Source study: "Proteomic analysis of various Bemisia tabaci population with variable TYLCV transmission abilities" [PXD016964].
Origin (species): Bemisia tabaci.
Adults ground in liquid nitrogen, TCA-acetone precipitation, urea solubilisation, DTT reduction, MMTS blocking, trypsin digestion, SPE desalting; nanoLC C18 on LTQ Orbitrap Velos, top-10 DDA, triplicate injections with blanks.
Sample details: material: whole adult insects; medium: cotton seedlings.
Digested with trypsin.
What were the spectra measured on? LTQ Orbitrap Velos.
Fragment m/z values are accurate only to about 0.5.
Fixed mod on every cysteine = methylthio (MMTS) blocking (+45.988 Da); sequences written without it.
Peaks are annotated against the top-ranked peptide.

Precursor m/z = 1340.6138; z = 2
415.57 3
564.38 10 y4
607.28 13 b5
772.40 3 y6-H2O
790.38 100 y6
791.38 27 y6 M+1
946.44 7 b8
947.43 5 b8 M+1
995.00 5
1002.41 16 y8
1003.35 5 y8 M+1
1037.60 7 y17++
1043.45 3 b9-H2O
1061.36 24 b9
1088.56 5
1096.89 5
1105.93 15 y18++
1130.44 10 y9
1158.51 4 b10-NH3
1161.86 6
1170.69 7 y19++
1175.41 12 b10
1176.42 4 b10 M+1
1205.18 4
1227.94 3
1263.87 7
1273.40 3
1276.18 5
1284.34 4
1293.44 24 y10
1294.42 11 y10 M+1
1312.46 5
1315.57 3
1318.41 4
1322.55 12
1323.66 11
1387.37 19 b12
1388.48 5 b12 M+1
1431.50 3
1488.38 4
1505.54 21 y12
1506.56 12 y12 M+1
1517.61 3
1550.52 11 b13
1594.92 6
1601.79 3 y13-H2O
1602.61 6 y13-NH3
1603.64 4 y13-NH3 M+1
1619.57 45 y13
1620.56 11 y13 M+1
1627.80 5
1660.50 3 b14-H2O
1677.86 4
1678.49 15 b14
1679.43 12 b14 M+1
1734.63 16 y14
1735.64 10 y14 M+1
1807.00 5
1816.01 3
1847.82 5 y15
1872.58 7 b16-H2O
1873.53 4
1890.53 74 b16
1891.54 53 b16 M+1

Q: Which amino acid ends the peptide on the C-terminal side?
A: R = arginine.

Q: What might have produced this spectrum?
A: GPWEHPEIDNPDYQPDPELYLR
Confidence: 99%

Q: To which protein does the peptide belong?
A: Calreticulin (BEMITA_LOCUS9608, A0A7S5LJX4), residues 285 to 306.

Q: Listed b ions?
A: b5, b8, b9, b10, b12, b13, b14 and b16.